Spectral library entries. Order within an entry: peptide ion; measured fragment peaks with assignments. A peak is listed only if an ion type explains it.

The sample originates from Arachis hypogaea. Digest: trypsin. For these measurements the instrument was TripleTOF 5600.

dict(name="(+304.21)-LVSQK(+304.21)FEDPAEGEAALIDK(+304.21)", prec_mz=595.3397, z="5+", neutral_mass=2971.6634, mz=[102.054, 169.060, 187.070, 187.107, 201.086, 213.085, 258.109, 277.116, 298.140, 305.211, 316.117, 390.300, 413.170, 418.294, 451.318, 489.367, 517.373, 566.354, 586.386, 604.397, 656.416, 679.417, 927.017, 1164.744, 1440.874, 1537.855, 1555.892, 1724.002], h=[7, 6, 15, 5, 8, 7, 12, 5, 16, 31, 6, 10, 6, 100, 59, 7, 20, 51, 8, 12, 6, 25, 5, 28, 8, 5, 47, 8], assignment=["imm(E)", "int. EG-H2O", "int. EG", "int. VS", "int. AE", "int. DP", "int. AEG", "int. FE", "int. PAE", "cleaved tag", "int. EGE", "a(1)", "int. EDPA", "b(1)", "y(1)", "a(2)", "b(2)", "y(2)", "b(3)-H2O", "b(3)", "b(6)²⁺", "y(3)", "b(11)²⁺", "b(5)", "b(7)", "b(8)-H2O", "b(8)", "b(10)"])
Estimated confidence: 0.99

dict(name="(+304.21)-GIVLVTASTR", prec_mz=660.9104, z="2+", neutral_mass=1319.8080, mz=[158.093, 175.119, 259.142, 346.173, 362.233, 434.244, 475.315, 535.283, 574.393, 634.359, 687.478, 786.532, 846.505, 887.591, 959.582, 1320.812], h=[2, 5, 2, 1, 10, 2, 6, 2, 4, 4, 3, 2, 8, 1, 4, 100], assignment=["y(1)-NH3", "y(1)", "y(2)-NH3", "y(3)-NH3", "b(1)", "y(4)", "b(2)", "y(5)", "b(3)", "y(6)", "b(4)", "b(5)", "y(8)", "b(6)", "y(9)", "precursor"])
Estimated confidence: 0.99

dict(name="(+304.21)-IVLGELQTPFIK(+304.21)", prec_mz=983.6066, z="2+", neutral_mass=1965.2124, mz=[390.303, 418.294, 451.320, 517.356, 564.409, 630.450, 808.529, 816.525, 909.571, 929.592, 974.612, 1037.638, 1057.643, 1140.715, 1150.721, 1158.717, 1336.783, 1449.862], h=[10, 72, 100, 57, 14, 34, 72, 19, 22, 13, 11, 7, 11, 11, 13, 19, 11, 7], assignment=["a(1)", "b(1)", "y(1)", "b(2)", "y(2)", "b(3)", "y(4)", "b(5)", "y(5)", "b(6)", "precursor-H2O²⁺", "y(6)", "b(7)", "b(8)-H2O", "y(7)", "b(8)", "y(9)", "y(10)"])
Estimated confidence: 0.99